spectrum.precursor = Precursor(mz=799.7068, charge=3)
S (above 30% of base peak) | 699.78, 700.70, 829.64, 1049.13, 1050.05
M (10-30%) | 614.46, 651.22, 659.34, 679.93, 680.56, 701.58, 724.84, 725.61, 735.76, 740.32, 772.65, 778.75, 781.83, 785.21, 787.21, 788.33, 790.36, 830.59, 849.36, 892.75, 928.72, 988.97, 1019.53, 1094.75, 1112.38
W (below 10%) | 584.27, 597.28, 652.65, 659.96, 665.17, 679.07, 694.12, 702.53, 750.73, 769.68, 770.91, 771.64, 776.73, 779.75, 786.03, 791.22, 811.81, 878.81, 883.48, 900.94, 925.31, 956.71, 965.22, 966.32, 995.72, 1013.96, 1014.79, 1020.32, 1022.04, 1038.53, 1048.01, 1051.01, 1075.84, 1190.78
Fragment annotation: 614.46 (y4), 701.58 (y5 +S), 772.65 (y6 +A), 829.64 (y7 +G), 928.72 (y8 +V), 1075.84 (y9 +M(+15.99)), 1190.78 (y10 +D), 652.65 (y11++ +L), 699.78 (y19+++), 995.72 (b10), 1094.75 (b11 +V), 735.76 (b14++ +LDM(+15.99)), 785.21 (b15++ +V), 849.36 (b17++ +GA), 892.75 (b18++ +S), 1112.38 (b21++ +YFE), 965.22 (b19-H2O++), 702.53 (y5 13C), 830.59 (y7 13C)
Proposed peptide: EATHGEGVDVVLDM(+15.99)VGASYFER (prob. 99%)
Elemental formula: C103H157N27O37S | Precursor error: +1.3 ppm | Explained intensity: 33% | Bonds covered: 11 of 21 | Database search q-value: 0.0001 | Protein's organism: Selaginella moellendorffii | Neutral mass: 2396.099 Da | Order not fixed by the main ion series: E1-T3, H4-V10, Y19-E21

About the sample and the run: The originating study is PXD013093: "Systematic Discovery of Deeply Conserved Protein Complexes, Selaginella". Sample species: Selaginella moellendorffii. Sample conditions: run type: fraction series; material: green tissue; extract: native protein extract, size exclusion chromatography; fraction: SEC fraction 26. Peptides were generated by digestion with trypsin. The instrument was Orbitrap Fusion Lumos. MS2 resolution: low (0.5 m/z tolerance).